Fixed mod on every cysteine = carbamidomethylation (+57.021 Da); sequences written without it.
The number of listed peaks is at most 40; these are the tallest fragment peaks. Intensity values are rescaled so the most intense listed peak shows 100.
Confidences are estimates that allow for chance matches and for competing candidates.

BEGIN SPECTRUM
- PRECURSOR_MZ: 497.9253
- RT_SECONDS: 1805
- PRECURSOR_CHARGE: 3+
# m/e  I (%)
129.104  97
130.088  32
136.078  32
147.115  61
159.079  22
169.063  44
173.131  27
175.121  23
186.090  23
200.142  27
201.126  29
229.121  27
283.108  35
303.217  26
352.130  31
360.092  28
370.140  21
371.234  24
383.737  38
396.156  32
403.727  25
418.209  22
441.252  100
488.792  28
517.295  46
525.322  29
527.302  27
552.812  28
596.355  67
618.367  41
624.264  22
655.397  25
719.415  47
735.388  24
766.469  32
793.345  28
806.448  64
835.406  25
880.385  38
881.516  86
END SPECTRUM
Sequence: EGNSANLSTSIDRK [almost certain, 99%]
Formula: C59H102N20O25
Monoisotopic mass: 1490.7325 Da
Explained intensity: 40%
Bond coverage: 7 of 13
Neutral mass: 1490.754 Da
Residues the ladder does not order: E1-S4, N6-L7, S10-D12
Fragment matches: 129.104 (y1-H2O); 130.088 (y1-NH3); 147.115 (y1); 159.079 (a2); 169.063 (b2-H2O); 283.108 (b3-H2O); 303.217 (y2); 370.140 (b4-H2O); 403.727 (y7^2); 517.295 (y9^2); 552.812 (y10^2); 618.367 (y5); 719.415 (y6); 806.448 (y7)

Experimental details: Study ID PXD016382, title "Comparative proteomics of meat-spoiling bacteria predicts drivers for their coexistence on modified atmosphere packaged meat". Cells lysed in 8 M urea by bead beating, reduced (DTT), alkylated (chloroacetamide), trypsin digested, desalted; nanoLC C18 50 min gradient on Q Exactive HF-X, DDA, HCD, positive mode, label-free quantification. Conditions of this sample: material: bacterial cells; medium: meat simulation medium; time: exponential growth phase. Peptides were generated by digestion with trypsin. Instrument: Q Exactive HF-X, HCD.